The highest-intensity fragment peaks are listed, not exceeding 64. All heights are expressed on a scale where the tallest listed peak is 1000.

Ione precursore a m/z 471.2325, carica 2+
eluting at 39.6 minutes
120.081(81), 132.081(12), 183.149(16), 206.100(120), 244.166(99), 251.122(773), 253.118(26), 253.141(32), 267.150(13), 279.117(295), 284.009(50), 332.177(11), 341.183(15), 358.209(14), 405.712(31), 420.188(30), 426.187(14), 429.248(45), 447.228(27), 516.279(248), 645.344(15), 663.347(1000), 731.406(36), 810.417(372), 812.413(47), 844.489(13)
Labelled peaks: 244.166 y2, 358.209 y3, 429.248 y4, 516.279 y5, 663.347 y6, 332.177 y6^2, 810.417 y7, 405.712 y7^2, 279.117 b2, 426.187 b3, 341.183 y3-NH3, 645.344 y6-H2O, 251.122 a2, 420.188 int. FSAN, 120.081 immonium F
Assignment: MFFSANPK (0.99)
PTMs: none
Elemental formula: C44H64N10O11S
Theoretical neutral mass: 940.4477 Da
Mass error: +2.9 ppm
Share of listed intensity explained: 89%
Source protein: Regulator of G-protein signaling 1 (RGS1, Q08116)
Residues whose order the peaks leave open: P7-K8

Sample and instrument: The sample material stems from Homo sapiens. How were the ions fragmented? By HCD.